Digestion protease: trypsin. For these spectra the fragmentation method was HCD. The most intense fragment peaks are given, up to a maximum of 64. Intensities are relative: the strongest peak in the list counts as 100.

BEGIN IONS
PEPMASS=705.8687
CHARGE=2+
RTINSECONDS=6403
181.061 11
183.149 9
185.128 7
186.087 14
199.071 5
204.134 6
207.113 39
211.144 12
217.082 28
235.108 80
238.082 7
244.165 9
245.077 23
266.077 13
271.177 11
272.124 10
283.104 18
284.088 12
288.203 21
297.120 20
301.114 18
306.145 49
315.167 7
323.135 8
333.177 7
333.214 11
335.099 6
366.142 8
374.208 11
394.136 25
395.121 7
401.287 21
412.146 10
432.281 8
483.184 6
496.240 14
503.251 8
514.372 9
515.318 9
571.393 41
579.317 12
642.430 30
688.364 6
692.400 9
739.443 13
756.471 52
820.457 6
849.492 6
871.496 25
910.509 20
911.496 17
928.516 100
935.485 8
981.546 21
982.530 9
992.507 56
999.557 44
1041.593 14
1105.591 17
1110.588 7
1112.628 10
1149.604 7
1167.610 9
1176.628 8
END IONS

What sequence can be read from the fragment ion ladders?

The neutral mass of the precursor (m/z 705.8687, 2+) is 1409.723 Da.

Here is the y series, read from the C-terminus and starting from water plus a proton (19.018):
y? 333.214: +314.196 = an open gap
y? 432.281: +99.067 = V
y? 579.317: +147.036 = M(+15.99)
y? 692.400: +113.083 = L/I
y? 820.457: +128.057 = Q
y? 935.485: +115.028 = D
y? 992.507: +57.022 = G
y? 1105.591: +113.084 = L/I
y? 1176.628: +71.037 = A
From the last y ion up to MH+: 234.10 = a mass that would fit A + Y, or F + S, or H + P

We read the b series from the N-terminus, starting from a proton (1.007):
b2 235.108: +234.101 = a mass that would fit A + Y, or F + S, or H + P
b3 306.145: +71.037 = A

What the steps support is {234.101}ALGDQLM[Oxidation]V{314.196}; they leave the rest open. L is written for L/I.

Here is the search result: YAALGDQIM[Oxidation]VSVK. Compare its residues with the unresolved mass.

234.101 Da is YA, whose residues add up to 234.100.
314.196 Da is SVK, whose residues add up to 314.195.
Calculated mass 1409.722 Da; observed 1409.723 Da.

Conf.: very high, 99%
What each peak is: a2 (207.113) | b2 (235.108) | internal GDQ (301.114) | b3 (306.145) | y3 (333.214) | y4 (432.281) | y5-CH4SO (515.318) | y5 (579.317) | y6 (692.400) | y7 (820.457) | y8 (935.485) | y9 (992.507) | y10-CH4SO (1041.593) | y10 (1105.591) | y11-CH4SO (1112.628) | y11 (1176.628)